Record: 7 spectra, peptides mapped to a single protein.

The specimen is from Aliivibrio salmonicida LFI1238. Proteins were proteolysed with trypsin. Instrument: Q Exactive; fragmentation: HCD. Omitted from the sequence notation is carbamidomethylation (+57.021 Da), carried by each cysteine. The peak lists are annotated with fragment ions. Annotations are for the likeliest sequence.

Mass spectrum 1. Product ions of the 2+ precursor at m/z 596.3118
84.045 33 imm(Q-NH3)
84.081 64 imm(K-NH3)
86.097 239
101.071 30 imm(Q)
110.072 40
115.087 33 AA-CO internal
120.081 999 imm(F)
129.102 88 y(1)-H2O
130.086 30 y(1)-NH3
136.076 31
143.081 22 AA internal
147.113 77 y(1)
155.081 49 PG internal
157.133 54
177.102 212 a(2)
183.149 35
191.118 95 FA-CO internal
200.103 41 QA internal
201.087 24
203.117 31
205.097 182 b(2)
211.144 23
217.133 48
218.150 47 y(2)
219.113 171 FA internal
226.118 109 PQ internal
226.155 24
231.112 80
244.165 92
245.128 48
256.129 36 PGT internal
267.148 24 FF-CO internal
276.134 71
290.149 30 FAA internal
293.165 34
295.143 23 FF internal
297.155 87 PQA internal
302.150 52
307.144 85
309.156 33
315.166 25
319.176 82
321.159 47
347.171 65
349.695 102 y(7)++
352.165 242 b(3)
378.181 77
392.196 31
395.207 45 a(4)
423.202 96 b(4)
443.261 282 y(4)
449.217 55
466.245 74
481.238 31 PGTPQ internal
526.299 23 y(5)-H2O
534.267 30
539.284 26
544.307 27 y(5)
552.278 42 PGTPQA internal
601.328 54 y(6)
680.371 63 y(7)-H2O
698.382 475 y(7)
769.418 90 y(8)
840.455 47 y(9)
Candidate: GFFAAPGTPQAK
Probability: 99%

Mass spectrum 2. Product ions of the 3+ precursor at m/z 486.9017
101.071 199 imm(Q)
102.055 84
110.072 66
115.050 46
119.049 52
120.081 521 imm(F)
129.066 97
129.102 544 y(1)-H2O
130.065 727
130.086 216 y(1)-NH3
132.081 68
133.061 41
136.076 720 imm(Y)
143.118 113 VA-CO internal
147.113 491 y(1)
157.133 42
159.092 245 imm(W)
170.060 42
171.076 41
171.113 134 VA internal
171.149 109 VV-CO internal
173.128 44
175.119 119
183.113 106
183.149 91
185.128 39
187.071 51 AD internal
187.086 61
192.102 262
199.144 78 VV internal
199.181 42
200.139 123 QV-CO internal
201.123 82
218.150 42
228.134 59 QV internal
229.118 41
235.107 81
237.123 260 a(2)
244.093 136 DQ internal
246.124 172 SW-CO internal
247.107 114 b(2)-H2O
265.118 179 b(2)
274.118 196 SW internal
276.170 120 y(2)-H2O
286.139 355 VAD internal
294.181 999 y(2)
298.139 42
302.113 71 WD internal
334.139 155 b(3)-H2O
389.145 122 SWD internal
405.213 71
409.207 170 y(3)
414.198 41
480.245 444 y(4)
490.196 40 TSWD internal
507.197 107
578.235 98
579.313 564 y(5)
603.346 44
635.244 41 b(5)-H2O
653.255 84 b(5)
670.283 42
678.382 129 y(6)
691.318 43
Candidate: YTSWDQVVADFK
Probability: 99%

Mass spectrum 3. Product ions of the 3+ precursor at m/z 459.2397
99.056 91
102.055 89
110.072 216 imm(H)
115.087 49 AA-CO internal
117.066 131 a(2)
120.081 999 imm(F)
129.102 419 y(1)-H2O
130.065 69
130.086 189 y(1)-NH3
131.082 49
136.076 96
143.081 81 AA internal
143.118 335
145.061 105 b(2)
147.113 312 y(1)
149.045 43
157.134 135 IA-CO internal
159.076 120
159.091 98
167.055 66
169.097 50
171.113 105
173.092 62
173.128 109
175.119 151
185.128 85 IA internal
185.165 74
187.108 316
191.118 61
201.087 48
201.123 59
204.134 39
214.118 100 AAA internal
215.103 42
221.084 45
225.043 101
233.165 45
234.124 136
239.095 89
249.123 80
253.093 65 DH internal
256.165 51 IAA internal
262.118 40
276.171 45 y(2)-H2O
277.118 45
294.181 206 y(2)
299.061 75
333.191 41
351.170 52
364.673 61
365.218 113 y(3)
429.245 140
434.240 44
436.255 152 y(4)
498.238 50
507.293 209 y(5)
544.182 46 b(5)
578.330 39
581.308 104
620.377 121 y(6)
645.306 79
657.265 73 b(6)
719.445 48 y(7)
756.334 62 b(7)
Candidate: GSM(+15.99)DHLVIAAAFK
Probability: 99%

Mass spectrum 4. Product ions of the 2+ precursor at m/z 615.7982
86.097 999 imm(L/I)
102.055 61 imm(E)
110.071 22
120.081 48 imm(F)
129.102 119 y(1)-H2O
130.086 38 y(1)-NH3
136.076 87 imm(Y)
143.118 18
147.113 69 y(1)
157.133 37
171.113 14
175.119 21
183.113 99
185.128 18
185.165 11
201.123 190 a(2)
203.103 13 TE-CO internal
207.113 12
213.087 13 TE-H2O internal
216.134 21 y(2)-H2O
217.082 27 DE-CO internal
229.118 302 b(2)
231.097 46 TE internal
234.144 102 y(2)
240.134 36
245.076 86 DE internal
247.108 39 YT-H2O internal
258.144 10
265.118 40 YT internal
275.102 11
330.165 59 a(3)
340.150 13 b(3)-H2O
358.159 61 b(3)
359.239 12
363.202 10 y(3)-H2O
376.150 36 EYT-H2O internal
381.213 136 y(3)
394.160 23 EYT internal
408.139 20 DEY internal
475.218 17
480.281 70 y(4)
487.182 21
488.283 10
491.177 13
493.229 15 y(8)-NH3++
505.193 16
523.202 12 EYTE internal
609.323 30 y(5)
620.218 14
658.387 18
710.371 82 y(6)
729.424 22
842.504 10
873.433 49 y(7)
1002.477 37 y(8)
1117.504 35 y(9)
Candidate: IDEYTEVFSK
Probability: 99%

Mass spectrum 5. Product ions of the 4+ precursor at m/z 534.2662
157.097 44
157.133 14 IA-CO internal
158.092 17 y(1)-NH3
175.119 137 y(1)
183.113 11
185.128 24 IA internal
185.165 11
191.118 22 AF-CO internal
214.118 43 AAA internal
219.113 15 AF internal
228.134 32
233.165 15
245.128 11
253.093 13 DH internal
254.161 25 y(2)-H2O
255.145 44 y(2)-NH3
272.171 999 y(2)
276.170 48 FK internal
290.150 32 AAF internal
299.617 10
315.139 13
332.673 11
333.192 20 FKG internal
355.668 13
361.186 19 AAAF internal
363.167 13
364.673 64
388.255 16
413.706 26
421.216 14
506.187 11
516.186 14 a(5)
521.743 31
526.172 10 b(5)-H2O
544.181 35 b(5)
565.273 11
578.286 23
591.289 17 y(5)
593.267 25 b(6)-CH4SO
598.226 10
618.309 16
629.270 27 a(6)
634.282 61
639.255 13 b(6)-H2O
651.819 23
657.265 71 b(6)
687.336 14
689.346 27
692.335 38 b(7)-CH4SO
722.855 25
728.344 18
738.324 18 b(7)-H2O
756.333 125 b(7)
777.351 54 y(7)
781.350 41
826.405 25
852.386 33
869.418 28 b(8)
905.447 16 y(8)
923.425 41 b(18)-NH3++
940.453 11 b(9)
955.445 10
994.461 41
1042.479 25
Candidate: GSM(+15.99)DHLVIAAAFKGEGFDPR
Probability: 99%

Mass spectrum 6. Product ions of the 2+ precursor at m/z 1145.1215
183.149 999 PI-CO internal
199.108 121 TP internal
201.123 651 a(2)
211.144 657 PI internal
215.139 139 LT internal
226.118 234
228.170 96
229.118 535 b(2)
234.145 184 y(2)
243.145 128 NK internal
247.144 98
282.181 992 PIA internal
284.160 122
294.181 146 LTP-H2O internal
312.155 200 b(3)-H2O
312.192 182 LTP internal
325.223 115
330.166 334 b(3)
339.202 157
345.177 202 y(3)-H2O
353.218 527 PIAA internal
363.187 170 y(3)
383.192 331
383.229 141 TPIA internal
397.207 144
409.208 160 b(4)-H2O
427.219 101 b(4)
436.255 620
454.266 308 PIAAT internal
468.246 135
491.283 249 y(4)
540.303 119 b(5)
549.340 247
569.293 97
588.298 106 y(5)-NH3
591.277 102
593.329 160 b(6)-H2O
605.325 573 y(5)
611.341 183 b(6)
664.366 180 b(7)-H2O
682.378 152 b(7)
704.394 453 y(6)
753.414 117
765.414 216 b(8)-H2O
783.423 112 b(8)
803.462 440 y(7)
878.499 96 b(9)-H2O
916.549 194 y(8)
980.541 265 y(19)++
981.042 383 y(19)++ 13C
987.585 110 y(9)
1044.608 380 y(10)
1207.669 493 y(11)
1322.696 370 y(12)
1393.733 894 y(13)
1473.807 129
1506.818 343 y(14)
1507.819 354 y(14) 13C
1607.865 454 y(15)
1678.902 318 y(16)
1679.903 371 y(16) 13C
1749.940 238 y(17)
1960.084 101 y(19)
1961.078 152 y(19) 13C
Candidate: DLTPIAATIADYGAIVVNKESK
Probability: 99%

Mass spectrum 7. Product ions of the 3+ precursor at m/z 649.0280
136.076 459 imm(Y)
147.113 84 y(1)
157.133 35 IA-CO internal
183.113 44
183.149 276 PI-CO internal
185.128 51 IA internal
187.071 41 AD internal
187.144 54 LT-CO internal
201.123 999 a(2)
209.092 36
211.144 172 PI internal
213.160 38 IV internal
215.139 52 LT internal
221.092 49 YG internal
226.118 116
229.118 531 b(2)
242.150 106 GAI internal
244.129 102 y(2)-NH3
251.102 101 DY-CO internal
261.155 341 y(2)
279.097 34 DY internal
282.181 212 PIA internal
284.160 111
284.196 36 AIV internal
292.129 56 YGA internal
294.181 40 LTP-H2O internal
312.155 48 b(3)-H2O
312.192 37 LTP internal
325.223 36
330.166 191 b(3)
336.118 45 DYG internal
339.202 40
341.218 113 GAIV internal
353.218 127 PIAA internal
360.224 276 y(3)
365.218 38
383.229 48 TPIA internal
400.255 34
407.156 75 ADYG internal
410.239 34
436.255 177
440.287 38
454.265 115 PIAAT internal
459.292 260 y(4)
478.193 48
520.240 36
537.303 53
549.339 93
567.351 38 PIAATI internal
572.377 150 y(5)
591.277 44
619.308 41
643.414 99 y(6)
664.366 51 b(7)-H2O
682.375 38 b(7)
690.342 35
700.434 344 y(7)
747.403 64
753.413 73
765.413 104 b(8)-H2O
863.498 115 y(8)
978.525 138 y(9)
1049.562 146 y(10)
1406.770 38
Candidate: DLTPIAATIADYGAIVVNK
Probability: 99%

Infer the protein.
Exported protein (VSAL_I2192, B6EIK7).

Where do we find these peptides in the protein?
DLTPIAATIADYGAIVVNK (117-135), DLTPIAATIADYGAIVVNKESK (117-138), YTSWDQVVADFK (139-150), GSMDHLVIAAAFK (165-177), GSMDHLVIAAAFKGEGFDPR (165-184), GFFAAPGTPQAK (259-270), IDEYTEVFSK (271-280).

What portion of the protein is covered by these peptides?
76 of 328 residues covered (23%).